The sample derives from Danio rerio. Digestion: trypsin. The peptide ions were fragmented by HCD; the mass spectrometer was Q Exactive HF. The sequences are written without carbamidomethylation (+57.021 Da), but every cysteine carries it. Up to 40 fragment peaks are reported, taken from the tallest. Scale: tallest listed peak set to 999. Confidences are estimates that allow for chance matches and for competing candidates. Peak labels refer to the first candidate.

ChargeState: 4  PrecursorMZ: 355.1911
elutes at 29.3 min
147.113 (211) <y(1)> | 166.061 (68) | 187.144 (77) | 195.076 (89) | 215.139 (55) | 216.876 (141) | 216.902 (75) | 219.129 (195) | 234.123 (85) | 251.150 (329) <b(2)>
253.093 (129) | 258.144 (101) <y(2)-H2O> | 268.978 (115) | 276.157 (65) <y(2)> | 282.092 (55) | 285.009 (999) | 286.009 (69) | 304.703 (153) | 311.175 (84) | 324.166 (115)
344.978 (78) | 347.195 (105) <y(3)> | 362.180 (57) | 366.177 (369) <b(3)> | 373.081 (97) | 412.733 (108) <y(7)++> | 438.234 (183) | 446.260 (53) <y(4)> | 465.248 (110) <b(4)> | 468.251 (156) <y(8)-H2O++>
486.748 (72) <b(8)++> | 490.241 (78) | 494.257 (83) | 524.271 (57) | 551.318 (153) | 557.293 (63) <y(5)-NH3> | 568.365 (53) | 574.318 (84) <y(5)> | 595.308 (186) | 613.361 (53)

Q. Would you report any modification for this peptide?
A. None to report.

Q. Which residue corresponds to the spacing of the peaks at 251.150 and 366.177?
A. The peaks are 115.027 apart, matching aspartate (D) with residue mass 115.027.

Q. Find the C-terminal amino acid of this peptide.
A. The residue is lysine (K).

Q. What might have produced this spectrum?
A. LHDVELHQVAEK
Estimated probability: 0.99

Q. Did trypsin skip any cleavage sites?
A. No missed cleavages.

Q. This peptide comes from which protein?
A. Guanine nucleotide-binding protein subunit beta-5a (gnb5a, A1L271), residues 35 to 46 (not unique: other genes encoding it, 1).

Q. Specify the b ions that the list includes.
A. b2, b3, b4 and b8.